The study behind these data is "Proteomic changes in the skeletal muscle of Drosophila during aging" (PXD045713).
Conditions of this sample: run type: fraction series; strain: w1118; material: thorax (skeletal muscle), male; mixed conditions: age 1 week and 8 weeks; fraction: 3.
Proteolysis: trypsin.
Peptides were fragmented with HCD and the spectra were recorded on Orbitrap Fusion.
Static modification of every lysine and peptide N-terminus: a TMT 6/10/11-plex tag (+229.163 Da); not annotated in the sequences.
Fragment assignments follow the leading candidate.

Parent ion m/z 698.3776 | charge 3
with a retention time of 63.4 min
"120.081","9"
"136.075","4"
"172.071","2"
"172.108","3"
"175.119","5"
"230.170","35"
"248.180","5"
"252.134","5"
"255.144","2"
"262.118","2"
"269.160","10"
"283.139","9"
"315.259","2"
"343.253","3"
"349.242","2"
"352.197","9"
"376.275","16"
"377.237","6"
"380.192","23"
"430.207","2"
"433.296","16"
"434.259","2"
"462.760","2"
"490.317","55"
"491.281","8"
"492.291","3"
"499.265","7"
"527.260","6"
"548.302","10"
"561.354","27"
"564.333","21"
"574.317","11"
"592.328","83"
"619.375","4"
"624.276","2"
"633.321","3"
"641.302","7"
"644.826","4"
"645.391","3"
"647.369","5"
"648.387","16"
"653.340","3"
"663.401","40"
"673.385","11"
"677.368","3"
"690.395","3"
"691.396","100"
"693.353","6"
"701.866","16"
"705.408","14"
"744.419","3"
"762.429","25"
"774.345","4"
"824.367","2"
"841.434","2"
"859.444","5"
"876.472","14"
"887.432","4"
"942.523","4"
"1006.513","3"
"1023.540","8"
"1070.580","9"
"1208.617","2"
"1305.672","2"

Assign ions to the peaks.
120.081 -> Imm-F, 172.071 -> internal-NG, 230.170 -> intact tag, 252.134 -> internal-PPG, 262.118 -> internal-FN, 283.139 -> internal-PGQ, 349.242 -> a1, 376.275 -> y1, 377.237 -> b1, 380.192 -> internal-PPGQ, 430.207 -> internal-PGQF, 433.296 -> y2, 434.259 -> b2, 490.317 -> y3, 491.281 -> b3, 527.260 -> internal-PPGQF, 561.354 -> y4, 564.333 -> a4, 574.317 -> b4-H2O, 592.328 -> b4, 641.302 -> internal-PPGQFN, 644.826 -> y12-NH3++, 648.387 -> y5, 653.340 -> y12++, 663.401 -> a5, 673.385 -> b5-H2O, 691.396 -> b5, 693.353 -> y13-NH3++, 701.866 -> y13++, 705.408 -> y6, 744.419 -> y7-H2O, 762.429 -> y7, 859.444 -> y8-NH3, 876.472 -> y8, 942.523 -> b8, 1006.513 -> y9-NH3, 1023.540 -> y9, 1070.580 -> b9, 1208.617 -> y11, 1305.672 -> y12

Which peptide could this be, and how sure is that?
FGGTVPPGQFNGGSAGGK (confidence 99%)

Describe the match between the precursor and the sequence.
By calculation the m/z is 698.3775, which means an error of +0.1 ppm.